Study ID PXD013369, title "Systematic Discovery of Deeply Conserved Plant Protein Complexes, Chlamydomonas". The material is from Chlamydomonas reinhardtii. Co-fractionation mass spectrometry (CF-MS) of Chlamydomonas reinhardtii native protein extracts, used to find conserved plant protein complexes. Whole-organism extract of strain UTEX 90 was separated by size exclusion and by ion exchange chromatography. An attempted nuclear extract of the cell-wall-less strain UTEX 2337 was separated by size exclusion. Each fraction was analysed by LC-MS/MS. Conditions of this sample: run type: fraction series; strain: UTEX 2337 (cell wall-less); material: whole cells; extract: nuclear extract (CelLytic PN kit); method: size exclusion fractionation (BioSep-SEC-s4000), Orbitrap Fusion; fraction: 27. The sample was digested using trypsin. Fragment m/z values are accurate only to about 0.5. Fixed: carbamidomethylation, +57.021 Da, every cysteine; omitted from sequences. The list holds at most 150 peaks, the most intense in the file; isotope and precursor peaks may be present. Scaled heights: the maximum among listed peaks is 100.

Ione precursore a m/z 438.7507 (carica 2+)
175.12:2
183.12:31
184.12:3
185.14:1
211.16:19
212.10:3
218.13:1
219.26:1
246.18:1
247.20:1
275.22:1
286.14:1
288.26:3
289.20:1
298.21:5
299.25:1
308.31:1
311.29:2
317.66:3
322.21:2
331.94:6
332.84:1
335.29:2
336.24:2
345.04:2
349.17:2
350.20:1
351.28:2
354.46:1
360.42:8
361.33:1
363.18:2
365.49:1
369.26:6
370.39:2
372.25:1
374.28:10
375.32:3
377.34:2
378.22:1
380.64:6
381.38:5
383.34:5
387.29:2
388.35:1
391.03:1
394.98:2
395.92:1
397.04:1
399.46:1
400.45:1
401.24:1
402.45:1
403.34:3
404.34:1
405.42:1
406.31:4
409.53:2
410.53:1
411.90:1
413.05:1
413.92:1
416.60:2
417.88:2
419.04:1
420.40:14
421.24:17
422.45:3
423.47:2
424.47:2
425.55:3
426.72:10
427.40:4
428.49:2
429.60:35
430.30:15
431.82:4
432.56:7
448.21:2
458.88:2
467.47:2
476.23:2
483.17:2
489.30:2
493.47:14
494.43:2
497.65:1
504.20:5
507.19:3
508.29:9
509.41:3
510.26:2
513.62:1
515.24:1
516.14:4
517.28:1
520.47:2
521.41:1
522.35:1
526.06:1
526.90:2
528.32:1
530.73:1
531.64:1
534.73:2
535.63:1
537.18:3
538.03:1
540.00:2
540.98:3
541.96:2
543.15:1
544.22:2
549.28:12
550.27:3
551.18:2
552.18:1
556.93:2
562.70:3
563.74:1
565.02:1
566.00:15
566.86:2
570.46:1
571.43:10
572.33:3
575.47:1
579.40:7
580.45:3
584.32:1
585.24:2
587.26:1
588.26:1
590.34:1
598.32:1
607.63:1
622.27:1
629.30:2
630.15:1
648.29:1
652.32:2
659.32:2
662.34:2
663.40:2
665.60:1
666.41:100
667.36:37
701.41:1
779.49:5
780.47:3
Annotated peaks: y1 +R (175.12) | y2 +F (322.21) | y3 +V (421.24) | y4 +S (508.29) | y5 +A (579.40) | y6 +S (666.41) | y7 +I (779.49) | b2 +PI (211.16) | b3 +S (298.21) | b4 +A (369.26) | b4-H2O (351.28) | a2 (183.12) | prec-H2O 2+ (429.60) | b4 iso1 (370.39) | y4 iso1 (509.41) | y5 iso1 (580.45) | y6 iso1 (667.36) | y7 iso1 (780.47)
Candidate peptides: {"PISASVFR": "99%"}
Mods: none
Calculated monoisotopic mass: 875.4865 Da
Error: +0.4 ppm
Matched intensity: 46%
From protein: tRNA-splicing endonuclease subunit Sen54 N-terminal domain-containing protein (CHLRE_03g204750v5, A0A2K3DZ39)
Protein positions: 2-9
Organism: Chlamydomonas reinhardtii